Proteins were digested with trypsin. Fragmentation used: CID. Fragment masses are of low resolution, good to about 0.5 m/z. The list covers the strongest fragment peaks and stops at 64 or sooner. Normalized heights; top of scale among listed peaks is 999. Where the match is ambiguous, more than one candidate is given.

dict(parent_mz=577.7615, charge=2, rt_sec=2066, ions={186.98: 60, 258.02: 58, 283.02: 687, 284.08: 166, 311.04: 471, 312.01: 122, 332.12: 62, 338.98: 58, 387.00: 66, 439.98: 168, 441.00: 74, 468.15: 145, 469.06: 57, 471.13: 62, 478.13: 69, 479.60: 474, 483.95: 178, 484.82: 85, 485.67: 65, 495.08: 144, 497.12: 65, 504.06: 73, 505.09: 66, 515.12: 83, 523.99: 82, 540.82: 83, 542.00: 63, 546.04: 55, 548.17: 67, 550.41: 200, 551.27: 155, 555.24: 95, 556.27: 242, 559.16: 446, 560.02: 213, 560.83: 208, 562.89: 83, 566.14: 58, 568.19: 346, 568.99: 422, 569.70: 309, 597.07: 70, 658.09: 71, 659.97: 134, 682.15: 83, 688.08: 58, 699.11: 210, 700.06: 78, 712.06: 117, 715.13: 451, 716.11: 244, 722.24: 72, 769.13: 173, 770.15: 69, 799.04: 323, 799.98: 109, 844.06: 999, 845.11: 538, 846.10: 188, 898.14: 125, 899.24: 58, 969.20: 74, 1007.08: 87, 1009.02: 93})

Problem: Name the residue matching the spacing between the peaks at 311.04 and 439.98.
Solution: The residue mass of glutamate (E) is 129.04, which matches the gap of 128.94.

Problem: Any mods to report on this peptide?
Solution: No modifications to list.

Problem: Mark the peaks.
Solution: 332.12: y3, 495.08: y4, 658.09: y5, 715.13: y6, 844.06: y7, 504.06: y8++, 311.04: b2, 439.98: b3, 497.12: b4, 659.97: b5, 478.13: y4-NH3, 283.02: a2, 568.99: p-H2O++, 716.11: y6 13C, 845.11: y7 13C

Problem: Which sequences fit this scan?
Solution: FYEGYYANK (99%)

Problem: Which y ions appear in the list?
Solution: y3, y4, y5, y6, y7 and y8.